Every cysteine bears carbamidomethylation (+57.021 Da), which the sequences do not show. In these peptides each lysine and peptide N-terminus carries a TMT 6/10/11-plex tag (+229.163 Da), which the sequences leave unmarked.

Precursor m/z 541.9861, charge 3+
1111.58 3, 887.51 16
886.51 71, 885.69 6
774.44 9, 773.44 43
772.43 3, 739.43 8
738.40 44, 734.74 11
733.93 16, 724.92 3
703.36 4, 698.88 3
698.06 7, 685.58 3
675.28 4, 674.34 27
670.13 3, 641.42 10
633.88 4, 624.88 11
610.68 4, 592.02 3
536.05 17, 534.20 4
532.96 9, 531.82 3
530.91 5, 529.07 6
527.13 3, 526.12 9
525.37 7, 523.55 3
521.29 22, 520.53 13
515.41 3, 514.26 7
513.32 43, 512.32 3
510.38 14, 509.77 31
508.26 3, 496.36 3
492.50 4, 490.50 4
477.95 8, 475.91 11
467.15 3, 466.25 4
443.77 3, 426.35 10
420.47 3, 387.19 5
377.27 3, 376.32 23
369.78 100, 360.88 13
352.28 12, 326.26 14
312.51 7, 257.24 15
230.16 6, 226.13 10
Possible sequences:
1) DTVEVLPQHK, confident
PTMs: only the fixed ones
Elemental formula: C67[13C]8H124N16[15N]2O21
Error: -2.0 ppm
Explained intensity: 62%
From protein: Acyl-CoA dehydrogenase family member 11 (Acad11, B3DMA2)
Ions assigned: 257.24: y2^2; 369.78: y4^2; 376.32: y1; 377.27: y1 M+1; 387.19: b5^2; 426.35: y5^2; 443.77: b6^2; 475.91: y6^2; 496.36: y2-NH3; 513.32: y2; 514.26: y2 M+1; 536.05: prec-H2O^3; 624.88: b9^2; 641.42: y3; 674.34: b4; 675.28: b4 M+1; 738.40: y4; 739.43: y4 M+1; 773.44: b5; 774.44: b5 M+1; 886.51: b6; 887.51: b6 M+1; 1111.58: b8

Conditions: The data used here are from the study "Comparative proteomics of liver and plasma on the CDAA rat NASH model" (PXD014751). Taxon: Rattus norvegicus. Experimental condition: strain: Han Wistar (RjHan:WI); time: 12 weeks on diet; diet: CDAA and CSAA animals mixed in one TMT plex. The peptides result from digestion with trypsin. Mass spectrometer: Orbitrap Fusion Lumos. Fragmentation method: CID. Expect fragment mass errors of up to 0.5 m/z.